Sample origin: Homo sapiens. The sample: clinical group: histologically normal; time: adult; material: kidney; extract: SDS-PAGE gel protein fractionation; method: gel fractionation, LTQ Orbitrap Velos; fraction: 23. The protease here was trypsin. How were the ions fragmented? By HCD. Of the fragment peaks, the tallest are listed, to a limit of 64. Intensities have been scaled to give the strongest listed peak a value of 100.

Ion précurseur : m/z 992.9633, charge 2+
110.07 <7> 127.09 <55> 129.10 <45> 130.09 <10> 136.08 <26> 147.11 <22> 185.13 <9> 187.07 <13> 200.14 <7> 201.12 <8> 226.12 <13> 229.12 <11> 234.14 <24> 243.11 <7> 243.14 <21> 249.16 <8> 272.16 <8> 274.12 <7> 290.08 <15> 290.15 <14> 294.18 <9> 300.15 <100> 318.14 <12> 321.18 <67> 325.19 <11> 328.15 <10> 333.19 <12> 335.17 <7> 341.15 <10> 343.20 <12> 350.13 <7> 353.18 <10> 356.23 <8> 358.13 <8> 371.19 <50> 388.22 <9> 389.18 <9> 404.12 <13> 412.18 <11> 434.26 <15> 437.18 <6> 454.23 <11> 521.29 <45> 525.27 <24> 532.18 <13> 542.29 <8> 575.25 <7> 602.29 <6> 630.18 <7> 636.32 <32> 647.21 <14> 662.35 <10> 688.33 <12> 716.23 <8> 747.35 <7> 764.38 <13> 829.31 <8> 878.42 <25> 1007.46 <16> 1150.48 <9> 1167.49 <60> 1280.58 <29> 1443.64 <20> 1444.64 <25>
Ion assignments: y1-H2O = 129.10; y1-NH3 = 130.09; immonium Y = 136.08; y1 = 147.11; internal LA = 185.13; b2 = 187.07; internal SI = 201.12; internal DL = 229.12; y2 = 234.14; internal NQ = 243.11; internal AK[Carbamyl] = 243.14; a3 = 272.16; internal IC[Carbamidomethyl] = 274.12; internal C[Carbamidomethyl]E = 290.08; b3 = 300.15; y3 = 321.18; internal K[Carbamyl]Y = 335.17; a4 = 343.20; b4-H2O = 353.18; internal LAK[Carbamyl] = 356.23; internal NQD = 358.13; b4 = 371.19; internal C[Carbamidomethyl]EN = 404.12; y4 = 434.26; internal YIC[Carbamidomethyl] = 437.18; y5 = 521.29; b5-NH3 = 525.27; internal C[Carbamidomethyl]ENQ = 532.18; b5 = 542.29; y10-H2O^2 = 575.25; y6 = 636.32; b6-NH3 = 688.33; y7-NH3 = 747.35; y7 = 764.38; y8 = 878.42; y9 = 1007.46; y10-NH3 = 1150.48; y10 = 1167.49; y11 = 1280.58; y12 = 1443.64; y12 M+1 = 1444.64
Call: ADLAK[Carbamyl]YIC[Carbamidomethyl]ENQDSISSK
Chance of being right: 0.99
Molecular formula: C82H133N23O32S | Monoisotopic mass: 1983.9208 Da | Error: -4.4 ppm | Intensity explained: 76% | Backbone bonds with an ion: 15 of 16 | Protein's organism: Homo sapiens | Measured neutral mass: 1983.912 Da